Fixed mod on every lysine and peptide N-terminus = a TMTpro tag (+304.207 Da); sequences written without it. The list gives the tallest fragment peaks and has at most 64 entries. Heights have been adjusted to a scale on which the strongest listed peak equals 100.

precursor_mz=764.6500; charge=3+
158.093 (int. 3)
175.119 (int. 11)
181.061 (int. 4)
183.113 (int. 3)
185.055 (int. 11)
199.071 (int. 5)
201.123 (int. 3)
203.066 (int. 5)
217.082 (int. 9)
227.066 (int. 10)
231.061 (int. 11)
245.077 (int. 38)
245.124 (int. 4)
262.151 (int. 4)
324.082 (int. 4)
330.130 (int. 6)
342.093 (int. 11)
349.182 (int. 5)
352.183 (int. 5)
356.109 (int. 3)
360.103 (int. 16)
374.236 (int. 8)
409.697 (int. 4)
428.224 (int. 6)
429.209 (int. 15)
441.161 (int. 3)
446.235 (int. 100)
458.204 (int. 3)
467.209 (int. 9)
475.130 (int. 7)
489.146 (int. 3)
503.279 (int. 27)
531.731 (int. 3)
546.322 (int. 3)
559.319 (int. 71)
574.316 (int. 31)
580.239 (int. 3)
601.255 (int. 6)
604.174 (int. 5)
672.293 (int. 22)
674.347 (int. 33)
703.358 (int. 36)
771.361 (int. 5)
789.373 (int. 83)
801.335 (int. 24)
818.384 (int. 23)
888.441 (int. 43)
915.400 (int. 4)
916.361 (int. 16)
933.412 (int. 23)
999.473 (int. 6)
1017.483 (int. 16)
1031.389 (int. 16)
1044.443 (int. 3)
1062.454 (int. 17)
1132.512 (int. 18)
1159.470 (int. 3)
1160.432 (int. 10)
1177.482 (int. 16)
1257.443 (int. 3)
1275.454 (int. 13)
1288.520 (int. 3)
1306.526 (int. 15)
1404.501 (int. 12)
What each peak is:
y1+	175.119
y2+	262.151
y3+	349.182
y4+	446.235
y5+	559.319
y6+	674.347
y7+	789.373
y8+	888.441
y9+	1017.483
y10+	1132.512
b2+	601.255
b3+	672.293
b4+	801.335
b5+	916.361
b6+	1031.389
b7+	1160.432
b8+	1275.454
b9+	1404.501
y1-NH3+	158.093
y2-NH3+	245.124
y4-H2O+	428.224
y4-NH3+	429.209
y7-H2O+	771.361
y9-H2O+	999.473
b2-H3PO4+	503.279
b3-H3PO4+	574.316
b4-H3PO4+	703.358
b5-H3PO4+	818.384
b6-H3PO4+	933.412
b7-H3PO4+	1062.454
b8-H3PO4+	1177.482
b8-H2O+	1257.443
b9-H3PO4+	1306.526
DD-CO internal	203.066
ED-CO internal	217.082
ED-H2O internal	227.066
DD internal	231.061
ED internal	245.077
EAE internal	330.130
EDD-H2O internal	342.093
EDD internal	360.103
DDED internal	475.130
EDDE internal	489.146
Top hit: S(ph)EAEDDEDEVDDLPSSR, 99%
Modifications: phosphorylation on S1 | Monoisotopic mass: 2290.9287 Da | Bonds covered: 15 of 16 | Protein: Kinase suppressor of Ras 1 (KSR1, Q8IVT5) | Position in protein: 569-585 | Organism: Homo sapiens | Residues the ladder does not order: S1-E2

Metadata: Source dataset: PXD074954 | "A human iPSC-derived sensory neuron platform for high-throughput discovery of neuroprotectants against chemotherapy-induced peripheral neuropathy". Origin (species): Homo sapiens. Sample conditions: run type: fraction series; extract: Fe-NTA phosphopeptide enrichment; fraction: 1. Protease used: trypsin. Data were collected with HCD fragmentation on Orbitrap Ascend.